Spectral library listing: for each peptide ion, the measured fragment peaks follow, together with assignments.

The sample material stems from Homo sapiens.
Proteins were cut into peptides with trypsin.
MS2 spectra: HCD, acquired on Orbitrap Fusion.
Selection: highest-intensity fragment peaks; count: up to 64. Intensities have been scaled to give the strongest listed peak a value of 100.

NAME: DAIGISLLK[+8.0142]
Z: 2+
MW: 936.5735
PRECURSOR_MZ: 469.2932
(141.868,5%)
(143.051,8%)
(143.063,6%)
(143.147,6%)
(143.161,5%)
(144.821,5%)
(148.050,8%)
(148.082,8%)
(155.127,5%) y1
(156.785,5%)
(159.076,35%) a2
(164.337,5%)
(187.070,8%) b2
(254.148,6%)
(268.210,9%) y2
(282.035,6%)
(353.218,16%)
(371.226,13%) internal-IGIS
(456.320,6%)
(581.408,12%) y5
(638.431,100%) y6
(751.509,29%) y7
Estimated probability: 99%

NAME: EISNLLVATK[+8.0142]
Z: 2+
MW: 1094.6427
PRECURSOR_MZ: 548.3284
(120.080,24%)
(129.065,10%)
(129.102,8%)
(136.075,12%)
(137.115,11%) y1-18
(142.809,11%)
(142.822,8%)
(155.127,17%) y1
(164.076,7%)
(167.019,14%)
(173.129,9%)
(181.138,16%)
(189.147,7%)
(197.128,51%)
(199.182,7%)
(201.086,14%)
(202.081,16%)
(205.663,9%)
(210.025,22%)
(215.139,100%) a2
(216.138,7%)
(225.125,10%) b2-18
(228.135,8%)
(240.095,9%)
(242.974,8%)
(243.133,15%) b2
(256.175,15%) y2
(261.165,13%)
(270.148,9%)
(278.192,95%)
(281.055,7%)
(312.155,14%) b3-18
(315.163,15%)
(327.211,51%) y3
(383.229,10%)
(389.227,9%)
(407.234,16%)
(425.264,19%)
(426.198,13%) b4-18
(426.280,37%) y4
(428.250,13%) internal-ISNL
(520.321,47%)
(522.263,8%)
(538.347,31%)
(539.283,22%) b5-18
(539.363,48%) y5
(631.354,15%)
(639.387,15%)
(648.378,51%)
(652.448,23%) y6
(667.386,67%)
(676.639,8%)
(676.773,10%)
(742.387,12%)
(766.488,18%) y7
(768.438,27%)
(777.426,34%)
(796.428,88%)
(836.505,10%)
(848.456,13%)
(853.523,78%) y8
(867.466,45%)
(968.521,13%)
(996.507,19%)
Estimated probability: 99%

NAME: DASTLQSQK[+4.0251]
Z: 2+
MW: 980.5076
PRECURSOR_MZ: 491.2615
(129.102,9%)
(133.127,16%) y1-18
(141.066,12%)
(141.465,11%)
(141.477,9%)
(141.545,8%)
(159.076,100%) a2
(187.072,51%) b2
(187.126,10%)
(189.087,12%) internal-ST
(208.788,10%)
(220.899,13%)
(240.527,10%)
(253.211,12%)
(254.124,11%)
(259.144,16%)
(277.175,18%)
(309.802,10%)
(312.393,9%)
(366.228,40%) y3
(474.265,23%)
(477.260,25%) y4-17
(494.291,18%) y4
(601.368,22%)
(607.370,41%) y5
(708.419,36%) y6
(752.480,11%)
(795.457,71%) y7
Estimated probability: 99%

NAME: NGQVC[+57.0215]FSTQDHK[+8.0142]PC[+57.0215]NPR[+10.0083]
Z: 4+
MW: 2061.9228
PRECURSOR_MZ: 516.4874
(120.081,20%) imm(F)
(127.050,5%)
(133.043,15%) imm(C(cam))
(137.116,7%)
(144.076,6%) a2
(155.045,4%) b2-17
(169.061,4%)
(172.072,14%) b2
(183.113,8%)
(186.088,11%) internal-GQ
(200.138,4%)
(210.024,6%)
(214.082,4%)
(243.078,5%)
(253.093,4%) internal-DH
(260.106,8%) internal-VC[+57.0215]
(266.077,12%)
(274.173,9%) internal-HK[+8.0142]
(280.111,26%) internal-C[+57.0215]F-28
(282.180,7%) y2
(283.103,14%) b3-17
(295.140,6%)
(300.131,15%) b3
(308.104,5%) internal-C[+57.0215]F
(463.741,23%) y7^2
(502.578,6%)
(521.256,6%) y8^2
(549.581,5%)
(549.915,10%)
(550.243,8%)
(555.583,8%) y13^3
(555.918,10%) y13^3 M+1
(569.233,4%)
(576.776,7%) y9-17^2
(585.289,8%) y9^2
(585.783,5%)
(635.809,23%) y10^2
(652.299,6%)
(652.802,9%)
(653.307,100%) y5
(670.316,8%) y11-18^2
(670.817,8%) y11-17^2
(678.346,8%)
(678.830,8%)
(679.323,37%) y11^2
(705.341,6%)
(743.852,6%) y12-18^2
(744.354,7%) y12-17^2
(751.879,6%)
(752.857,29%) y12^2
(753.358,40%) y12^2 M+1
(789.413,20%) y6
(824.358,10%) y13-17^2
(824.873,7%)
(831.891,4%)
(832.379,4%)
(832.875,21%) y13^2
(833.375,24%) y13^2 M+1
(852.404,8%)
(882.908,4%)
(887.404,6%)
(887.908,8%)
(926.469,14%) y7
(1041.514,6%) y8
Estimated probability: 99%